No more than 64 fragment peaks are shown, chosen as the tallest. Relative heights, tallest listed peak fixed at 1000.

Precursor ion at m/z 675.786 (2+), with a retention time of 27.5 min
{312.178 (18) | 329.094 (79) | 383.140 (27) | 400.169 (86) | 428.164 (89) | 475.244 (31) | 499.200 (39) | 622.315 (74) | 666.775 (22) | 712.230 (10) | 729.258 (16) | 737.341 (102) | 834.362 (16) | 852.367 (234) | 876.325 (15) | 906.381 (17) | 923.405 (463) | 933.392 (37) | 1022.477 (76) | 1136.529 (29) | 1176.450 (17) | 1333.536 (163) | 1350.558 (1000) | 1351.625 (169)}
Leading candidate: C(+39.99)ANVADDFYHR, more likely than not
Neutral mass: 1349.557 Da
Peak labels:
ion	m/z
parent	1350.56
y7	923.41
y6	852.37
y5	737.34
b4	428.16
a4	400.17
b3	329.09
y8	1022.48
y4	622.32
b5	499.20
y3	475.24
y9	1136.53
parent-H2O^2+	666.78
y2	312.18
y7-NH3	906.38
b10	1176.45
b7	729.26
y6-H2O	834.36
b8	876.33
b7-NH3	712.23

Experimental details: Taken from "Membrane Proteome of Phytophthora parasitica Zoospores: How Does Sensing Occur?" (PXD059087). The sample analysed here came from Phytophthora nicotianae. Experimental condition: material: zoospore flagella membrane fraction; time: zoospore stage; medium: V8 liquid medium, then 2% water agar for 7 days, zoospores released in water; extract: membrane-enriched (Mem-PER), SDS-PAGE gel band in-gel tryptic digest. Digestion protease: trypsin. The mass spectrometer used for acquisition was timsTOF Pro.